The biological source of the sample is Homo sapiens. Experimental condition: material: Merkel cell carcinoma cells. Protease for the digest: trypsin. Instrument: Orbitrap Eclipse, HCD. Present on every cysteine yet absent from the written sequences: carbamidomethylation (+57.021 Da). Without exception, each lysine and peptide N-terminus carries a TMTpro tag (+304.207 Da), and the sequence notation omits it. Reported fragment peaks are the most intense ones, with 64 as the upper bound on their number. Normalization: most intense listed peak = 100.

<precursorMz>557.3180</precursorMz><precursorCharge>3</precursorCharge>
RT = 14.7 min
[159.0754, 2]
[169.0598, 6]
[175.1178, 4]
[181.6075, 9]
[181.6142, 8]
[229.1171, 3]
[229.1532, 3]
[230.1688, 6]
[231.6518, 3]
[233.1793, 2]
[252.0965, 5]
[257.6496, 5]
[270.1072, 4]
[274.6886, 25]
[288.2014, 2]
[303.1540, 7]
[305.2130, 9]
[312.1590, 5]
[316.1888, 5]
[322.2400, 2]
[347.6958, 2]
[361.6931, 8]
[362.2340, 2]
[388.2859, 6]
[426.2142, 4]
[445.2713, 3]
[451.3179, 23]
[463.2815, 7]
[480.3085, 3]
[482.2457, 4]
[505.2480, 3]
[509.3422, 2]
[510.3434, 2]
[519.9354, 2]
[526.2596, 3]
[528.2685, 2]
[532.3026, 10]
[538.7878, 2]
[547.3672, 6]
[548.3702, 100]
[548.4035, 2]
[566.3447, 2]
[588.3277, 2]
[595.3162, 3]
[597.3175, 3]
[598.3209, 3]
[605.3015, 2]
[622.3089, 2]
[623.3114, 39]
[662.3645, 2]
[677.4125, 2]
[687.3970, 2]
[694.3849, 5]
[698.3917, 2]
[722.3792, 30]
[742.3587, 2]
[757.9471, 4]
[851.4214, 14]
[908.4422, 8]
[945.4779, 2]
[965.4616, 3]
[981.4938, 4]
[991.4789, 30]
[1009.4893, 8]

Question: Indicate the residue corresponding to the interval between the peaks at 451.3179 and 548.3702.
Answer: A gap of 97.0523 fits proline (P), residue mass 97.0528.

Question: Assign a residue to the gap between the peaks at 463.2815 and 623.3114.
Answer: Delta = 160.0299; match: cysteine (C) with carbamidomethylation (residue mass 160.0306).

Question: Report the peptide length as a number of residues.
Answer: Its length is 10 residues.

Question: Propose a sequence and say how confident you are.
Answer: GTCVEGTIPK (confidence 99%)

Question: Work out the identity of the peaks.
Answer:
mz,ion
548.3702,y2
623.3114,b3
991.4789,b7-H2O
722.3792,b4
274.6886,y2++
451.3179,y1
851.4214,b5
305.2130,whole tag
1009.4893,b7
908.4422,b6
463.2815,b2
694.3849,a4
981.4938,a7
229.1171,internal VE
595.3162,a3
445.2713,b2-H2O
362.2340,b1
605.3015,b3-H2O
159.0754,internal GT

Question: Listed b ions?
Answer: b1, b2, b3, b4, b5, b6 and b7.

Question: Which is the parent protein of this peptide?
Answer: Ubiquitin carboxyl-terminal hydrolase 7 (USP7, Q93009), residues 313 to 322.

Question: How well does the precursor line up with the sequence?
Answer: By calculation the m/z is 557.3195, which means an error of -2.6 ppm.

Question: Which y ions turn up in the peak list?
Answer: y1 and y2.